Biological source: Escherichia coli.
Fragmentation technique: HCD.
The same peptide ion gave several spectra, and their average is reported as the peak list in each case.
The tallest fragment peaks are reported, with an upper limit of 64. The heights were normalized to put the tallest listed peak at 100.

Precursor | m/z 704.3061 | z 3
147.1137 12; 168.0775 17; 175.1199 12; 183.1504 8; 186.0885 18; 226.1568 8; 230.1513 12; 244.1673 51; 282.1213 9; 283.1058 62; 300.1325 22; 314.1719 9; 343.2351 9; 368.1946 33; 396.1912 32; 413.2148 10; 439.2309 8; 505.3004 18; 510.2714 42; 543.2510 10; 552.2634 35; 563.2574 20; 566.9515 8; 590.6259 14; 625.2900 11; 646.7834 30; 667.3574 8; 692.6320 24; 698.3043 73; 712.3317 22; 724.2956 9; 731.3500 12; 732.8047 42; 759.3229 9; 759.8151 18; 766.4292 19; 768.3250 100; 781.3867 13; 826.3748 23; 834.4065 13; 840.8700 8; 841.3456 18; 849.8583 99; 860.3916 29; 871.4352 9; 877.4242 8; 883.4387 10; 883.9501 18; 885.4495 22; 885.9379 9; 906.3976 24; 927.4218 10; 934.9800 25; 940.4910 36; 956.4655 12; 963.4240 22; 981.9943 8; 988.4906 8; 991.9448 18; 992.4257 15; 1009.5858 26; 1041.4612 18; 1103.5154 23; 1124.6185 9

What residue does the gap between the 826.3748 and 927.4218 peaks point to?
The difference is 101.0470, which corresponds to threonine (T), residue mass 101.0477.

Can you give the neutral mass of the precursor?
Mass (neutral) 2109.896 Da, computed as (m/z − 1.00728) × 3.

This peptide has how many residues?
The peptide has 19 residues.

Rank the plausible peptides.
* QGNLYAGDTQNTNSDAYTR with a sodium ion in place of a proton (+21.982 Da) (unlocalised)	confident, 99%

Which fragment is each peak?
768.3250 (y14++); 849.8583 (y15++); 698.3043 (prec-H2O+++); 283.1058 (b3-NH3); 510.2714 (y4); 732.8047 (y13++); 396.1912 (b4-NH3); 906.3976 (y16++); 826.3748 (y7); 963.4240 (y17++); 300.1325 (b3); 712.3317 (y6); 991.9448 (y18++); 1041.4612 (y9); 186.0885 (b2); 759.8151 (y14-NH3++); 841.3456 (b8); 168.0775 (b2-H2O); 175.1199 (y1); 625.2900 (y5); 927.4218 (y8); 413.2148 (b4); 282.1213 (b3-H2O); 759.3229 (y14-H2O++); 724.2956 (y13-NH3++); 439.2309 (y3)

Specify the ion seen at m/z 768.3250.
Ion: y14++. m/z: 768.3250. Corresponds to the last 14 residues (AGDTQNTNSDAYTR), charge 2+.

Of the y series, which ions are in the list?
y1, y3, y4, y5, y6, y7, y8, y9, y13, y14, y15, y16, y17 and y18.

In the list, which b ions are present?
b2, b3, b4 and b8.

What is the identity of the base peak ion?
m/z 768.3250 is y14++: the last 14 residues (AGDTQNTNSDAYTR), charge 2+.